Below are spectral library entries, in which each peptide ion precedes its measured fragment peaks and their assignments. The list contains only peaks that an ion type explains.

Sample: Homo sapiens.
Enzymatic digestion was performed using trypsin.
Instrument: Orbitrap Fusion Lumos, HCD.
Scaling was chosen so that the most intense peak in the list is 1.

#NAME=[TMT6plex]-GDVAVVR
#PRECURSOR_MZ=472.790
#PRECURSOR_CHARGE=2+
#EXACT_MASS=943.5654
- 158.093 (0.11) (y1-NH3)
- 175.119 (0.66) (y1)
- 230.170 (0.20) (whole tag)
- 257.161 (0.19) (y2-NH3)
- 274.187 (0.04) (y2)
- 287.190 (0.03) (b1)
- 356.227 (0.04) (y3-NH3)
- 402.219 (0.36) (b2)
- 444.293 (0.05) (y4)
- 463.785 (0.03) (parent-H2O++)
- 501.287 (0.27) (b3)
- 543.361 (0.42) (y5)
- 544.331 (0.08) (a4)
- 572.324 (1.00) (b4)
- 643.397 (0.14) (a5)
- 658.383 (0.03) (y6)
- 671.392 (0.70) (b5)
Assignment confidence: 99%

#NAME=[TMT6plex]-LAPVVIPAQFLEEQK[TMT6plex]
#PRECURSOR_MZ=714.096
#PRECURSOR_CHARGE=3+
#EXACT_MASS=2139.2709
- 120.080 (0.39) (imm(F))
- 141.102 (0.11) (internal AP-CO)
- 169.097 (0.15) (internal AP)
- 230.170 (0.44) (whole tag)
- 297.155 (0.48) (internal PAQ)
- 343.254 (0.15) (b1)
- 376.276 (0.61) (y1)
- 414.291 (0.31) (b2)
- 444.226 (0.10) (internal PAQF)
- 487.309 (0.08) (y2-NH3)
- 504.335 (0.30) (y2)
- 610.413 (0.38) (b4)
- 633.379 (0.33) (y3)
- 681.487 (0.14) (a5)
- 709.481 (1.00) (b5)
- 762.419 (0.44) (y4)
- 822.564 (0.91) (b6)
- 875.499 (0.32) (y5)
- 1022.567 (0.23) (y6)
Assignment confidence: 99%